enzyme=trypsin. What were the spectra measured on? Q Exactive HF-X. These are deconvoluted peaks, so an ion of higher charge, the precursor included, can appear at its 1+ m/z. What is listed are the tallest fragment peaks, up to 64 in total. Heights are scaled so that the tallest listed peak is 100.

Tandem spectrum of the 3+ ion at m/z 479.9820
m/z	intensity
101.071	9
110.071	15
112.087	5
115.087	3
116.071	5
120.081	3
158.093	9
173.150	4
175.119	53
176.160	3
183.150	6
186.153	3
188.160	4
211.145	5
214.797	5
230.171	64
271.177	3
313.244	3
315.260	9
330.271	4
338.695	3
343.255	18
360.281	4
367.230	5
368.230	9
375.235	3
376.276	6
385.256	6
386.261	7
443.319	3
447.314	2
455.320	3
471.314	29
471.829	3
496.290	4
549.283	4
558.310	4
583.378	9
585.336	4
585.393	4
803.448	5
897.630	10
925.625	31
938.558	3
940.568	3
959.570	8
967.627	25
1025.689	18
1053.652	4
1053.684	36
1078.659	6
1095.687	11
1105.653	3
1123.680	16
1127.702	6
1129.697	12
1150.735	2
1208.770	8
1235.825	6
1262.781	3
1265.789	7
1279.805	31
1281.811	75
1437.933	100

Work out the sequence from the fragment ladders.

The precursor is at m/z 479.9820, its charge is 3+, and its neutral mass is 1436.924 Da.

y series, read from the C-terminus, beginning at water plus a proton (19.018):
y1 175.119: +156.101 = R
y3 385.256: +210.137 = a gap (could be L/I + P, in either order)
y? 967.627: +582.371 = a gap of unknown composition
y? 1095.687: +128.060 = Q
From the last y ion up to MH+: 342.24 = L/I with the terminal +229.16

b ions read from the N-terminal end; the starting point is a proton (1.007):
b1 343.255: +342.248 = L/I with the terminal +229.16
b2 471.314: +128.059 = Q
b4 925.625: +454.311 = a gap (could be K(+229.16) + P, in either order)
b5 1053.684: +128.059 = Q
b6 1150.735: +97.051 = P
Remainder from the last b ion to MH+ minus water: 269.19 = a gap (could be L/I + R, in either order)

The complement of y 175.119 lies 113.08 from b 1150.735: L/I

Reading, N- to C-terminus: [TMT6plex]-LQ[454.311 Da]QPLR (unresolved stretches are given as masses). Mass does not tell L from I, so L stands for either.

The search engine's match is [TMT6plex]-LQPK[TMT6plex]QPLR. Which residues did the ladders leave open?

- PK[TMT6plex]: calculated 454.311, observed 454.311
Its calculated mass is 1436.923 Da, and the precursor gives 1436.924.

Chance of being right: 0.99
Peak identities:
175.119: y1+
385.256: y3+
967.627: y6+
1095.687: y7+
343.255: b1+
471.314: b2+
925.625: b4+
1053.684: b5+
1150.735: b6+
158.093: y1-NH3+
271.177: y2-NH3+
368.230: y3-NH3+
496.290: y4-NH3+
1078.659: y7-NH3+
315.260: a1+
443.319: a2+
897.630: a4+
1025.689: a5+
1437.933: p+
583.378: QPK[TMT6plex] internal
101.071: immonium Q
112.087: immonium R-NH3
230.171: tag ion